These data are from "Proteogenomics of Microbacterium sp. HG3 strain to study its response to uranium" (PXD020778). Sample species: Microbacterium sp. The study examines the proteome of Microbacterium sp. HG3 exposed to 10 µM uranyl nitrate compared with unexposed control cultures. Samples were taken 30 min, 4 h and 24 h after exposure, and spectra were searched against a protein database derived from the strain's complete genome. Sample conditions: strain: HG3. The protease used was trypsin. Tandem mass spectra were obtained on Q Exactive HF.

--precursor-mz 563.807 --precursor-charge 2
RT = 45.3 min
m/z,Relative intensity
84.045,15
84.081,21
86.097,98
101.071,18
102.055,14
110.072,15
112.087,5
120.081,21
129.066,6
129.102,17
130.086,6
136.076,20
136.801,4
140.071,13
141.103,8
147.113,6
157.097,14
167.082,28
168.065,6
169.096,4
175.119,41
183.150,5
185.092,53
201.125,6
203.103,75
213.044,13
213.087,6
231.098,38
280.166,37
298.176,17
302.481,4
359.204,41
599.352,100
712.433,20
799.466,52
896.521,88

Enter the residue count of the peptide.
Residues: 10.

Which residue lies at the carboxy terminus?
R, that is, arginine.

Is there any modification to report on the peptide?
The answer is no.

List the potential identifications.
1) TEPSLPEVVR (confidence 99%)

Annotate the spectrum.
84.045 = imm. E-H2O, 86.097 = imm. L/I, 102.055 = imm. E, 112.087 = imm. R-NH3, 157.097 = internal-PS-CO, 167.082 = internal-PS-H2O, 175.119 = y(1), 185.092 = internal-PS, 201.125 = internal-SL, 203.103 = a(2), 213.087 = b(2)-H2O, 231.098 = b(2), 280.166 = internal-PSL-H2O, 298.176 = internal-PSL, 599.352 = y(5), 712.433 = y(6), 799.466 = y(7), 896.521 = y(8)

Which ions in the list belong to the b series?
b2.

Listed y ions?
y1, y5, y6, y7 and y8.